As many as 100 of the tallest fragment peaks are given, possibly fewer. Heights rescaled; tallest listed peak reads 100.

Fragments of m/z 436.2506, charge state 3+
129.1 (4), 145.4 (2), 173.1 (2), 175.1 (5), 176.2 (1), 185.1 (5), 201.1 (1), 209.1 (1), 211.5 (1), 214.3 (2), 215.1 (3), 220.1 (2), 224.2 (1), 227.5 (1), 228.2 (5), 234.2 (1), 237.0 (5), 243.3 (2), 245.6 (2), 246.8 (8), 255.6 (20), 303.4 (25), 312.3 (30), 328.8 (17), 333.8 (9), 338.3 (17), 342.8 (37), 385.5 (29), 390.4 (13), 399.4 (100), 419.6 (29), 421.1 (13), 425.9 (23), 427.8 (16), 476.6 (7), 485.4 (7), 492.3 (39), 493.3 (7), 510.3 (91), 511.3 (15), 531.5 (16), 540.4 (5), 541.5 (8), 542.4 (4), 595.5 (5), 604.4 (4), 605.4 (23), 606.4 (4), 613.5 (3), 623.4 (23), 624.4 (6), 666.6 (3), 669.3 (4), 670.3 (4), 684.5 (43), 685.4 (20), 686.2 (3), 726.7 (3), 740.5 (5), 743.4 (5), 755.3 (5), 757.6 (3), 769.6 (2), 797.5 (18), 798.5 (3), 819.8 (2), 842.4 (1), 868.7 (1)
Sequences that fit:
1) VKLEAE[Methyl]IATYR (80%)
2) VKLE[Methyl]AEIATYR (5%)
Positional isomers that this scan does not fully resolve.
From protein: Keratin, type I cytoskeletal 18 (KRT18, P05783)
Protein positions: 371-381
Species: Homo sapiens
Neutral mass: 1305.730 Da
Marked peaks, taking the likeliest candidate: 338.3 is y2 | 510.3 is y4 | 255.6 is y4(2+) | 623.4 is y5 | 312.3 is y5(2+) | 419.6 is y7(2+) | 540.4 is y9(2+) | 604.4 is y10(2+) | 228.2 is b2 | 541.5 is b5 | 684.5 is b6 | 342.8 is b6(2+) | 797.5 is b7 | 399.4 is b7(2+) | 485.4 is b9(2+) | 492.3 is y4-18 | 605.4 is y5-18 | 303.4 is y5-18(2+) | 531.5 is y9-18(2+) | 333.8 is b6-18(2+) | 390.4 is b7-18(2+) | 425.9 is b8-18(2+) | 511.3 is y4 isotope | 624.4 is y5 isotope | 685.4 is b6 isotope | 798.5 is b7 isotope

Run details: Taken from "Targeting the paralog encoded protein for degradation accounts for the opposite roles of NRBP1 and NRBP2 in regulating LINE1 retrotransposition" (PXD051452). The sample under study is from Homo sapiens. Conditions of this sample: strain: MCF-7; material: cells; extract: immunoprecipitate, in-gel trypsin digest. Digestion of the proteins employed trypsin. MS2 resolution: low (0.5 m/z tolerance).